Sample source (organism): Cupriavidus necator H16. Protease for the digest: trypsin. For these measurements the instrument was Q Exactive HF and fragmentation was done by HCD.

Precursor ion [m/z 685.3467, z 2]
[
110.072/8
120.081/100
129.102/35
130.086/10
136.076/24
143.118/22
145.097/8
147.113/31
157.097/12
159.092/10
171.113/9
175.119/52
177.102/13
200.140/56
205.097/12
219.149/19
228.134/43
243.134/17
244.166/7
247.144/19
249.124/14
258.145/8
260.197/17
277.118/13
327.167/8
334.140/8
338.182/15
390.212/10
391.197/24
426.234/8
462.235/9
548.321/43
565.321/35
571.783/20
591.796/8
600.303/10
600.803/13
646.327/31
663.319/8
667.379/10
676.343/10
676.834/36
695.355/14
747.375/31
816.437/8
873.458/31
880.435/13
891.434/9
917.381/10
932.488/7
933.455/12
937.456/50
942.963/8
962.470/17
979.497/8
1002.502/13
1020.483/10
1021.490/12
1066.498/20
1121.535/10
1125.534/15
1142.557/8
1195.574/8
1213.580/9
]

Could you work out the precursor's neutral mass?
Subtract 1.00728 from the m/z and multiply the result by 2: 1368.679 Da.

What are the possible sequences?
1. NLYAEVDFSRR (very high, 99%)

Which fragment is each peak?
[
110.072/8 ?
120.081/100 immonium F
129.102/35 ?
130.086/10 ?
136.076/24 immonium Y
143.118/22 ?
145.097/8 ?
147.113/31 ?
157.097/12 ?
159.092/10 ?
171.113/9 ?
175.119/52 y1
177.102/13 ?
200.140/56 a2
205.097/12 ?
219.149/19 ?
228.134/43 b2
243.134/17 ?
244.166/7 ?
247.144/19 ?
249.124/14 ?
258.145/8 ?
260.197/17 ?
277.118/13 ?
327.167/8 ?
334.140/8 ?
338.182/15 ?
390.212/10 y6^2+
391.197/24 b3
426.234/8 ?
462.235/9 b4
548.321/43 ?
565.321/35 y4
571.783/20 y9^2+
591.796/8 ?
600.303/10 ?
600.803/13 ?
646.327/31 ?
663.319/8 y5-NH3
667.379/10 ?
676.343/10 parent-H2O^2+
676.834/36 parent-NH3^2+
695.355/14 ?
747.375/31 ?
816.437/8 ?
873.458/31 ?
880.435/13 ?
891.434/9 y7-NH3
917.381/10 ?
932.488/7 ?
933.455/12 ?
937.456/50 ?
942.963/8 ?
962.470/17 y8-NH3
979.497/8 y8
1002.502/13 ?
1020.483/10 ?
1021.490/12 ?
1066.498/20 ?
1121.535/10 ?
1125.534/15 y9-NH3
1142.557/8 y9
1195.574/8 b10
1213.580/9 ?
]
Likely also present: VGFEGGQM[Oxidation]PLYR, 2+, precursor 685.33. Ions: 157.097 b2 | 338.182 y2 | 548.321 y4 | 695.355 y5 | 880.435 y7 | 937.456 y8 | 1066.498 y9